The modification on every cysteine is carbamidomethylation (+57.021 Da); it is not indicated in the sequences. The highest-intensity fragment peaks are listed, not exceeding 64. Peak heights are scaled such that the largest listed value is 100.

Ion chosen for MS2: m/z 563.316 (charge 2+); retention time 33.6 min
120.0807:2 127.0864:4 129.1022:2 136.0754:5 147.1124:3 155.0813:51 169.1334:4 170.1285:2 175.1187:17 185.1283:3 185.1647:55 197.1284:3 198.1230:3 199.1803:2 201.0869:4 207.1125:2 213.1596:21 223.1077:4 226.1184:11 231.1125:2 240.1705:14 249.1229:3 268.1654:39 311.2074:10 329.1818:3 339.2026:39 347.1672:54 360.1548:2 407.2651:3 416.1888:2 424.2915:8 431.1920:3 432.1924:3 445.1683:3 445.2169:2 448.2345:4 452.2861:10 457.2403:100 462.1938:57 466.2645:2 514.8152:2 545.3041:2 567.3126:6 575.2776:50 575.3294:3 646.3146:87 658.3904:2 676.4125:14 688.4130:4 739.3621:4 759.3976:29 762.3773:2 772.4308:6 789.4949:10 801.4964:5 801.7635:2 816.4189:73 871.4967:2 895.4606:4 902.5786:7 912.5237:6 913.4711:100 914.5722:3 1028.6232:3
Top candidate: IVPGIALN[Deamidated]GDR
How sure: very high, 99%
Cleavages seen: 8 of 10
From protein: T9SS type B sorting domain-containing protein (Fjoh_4934, A5FA40)
Position in protein: 196-206
Species: Flavobacterium johnsoniae
Measured neutral mass: 1124.617 Da
Order taken from the database: I1-V2, G9-D10
Fragment annotation:
mz,ion
127.0864,int PG-28
155.0813,int PG
169.1334,int VP-28
175.1187,y1
185.1283,int IA
185.1647,a2
197.1284,int VP
213.1596,b2
268.1654,int PGI
339.2026,int PGIA
347.1672,y3
445.1683,y4-17
448.2345,y9-18^2
452.2861,int PGIAL
457.2403,y9^2
462.1938,y4
567.3126,int PGIALN[Deamidated]
575.2776,y5
646.3146,y6
759.3976,y7
816.4189,y8
895.4606,y9-18
913.4711,y9

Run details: Sample species: Flavobacterium johnsoniae UW101. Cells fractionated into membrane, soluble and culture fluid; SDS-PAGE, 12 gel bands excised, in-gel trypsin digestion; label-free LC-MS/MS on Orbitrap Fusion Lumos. The sample: strain: UW101; extract: SDS-PAGE gel bands, trypsin digest. Peptides were produced with trypsin as the protease. Acquisition instrument: Orbitrap Fusion Lumos.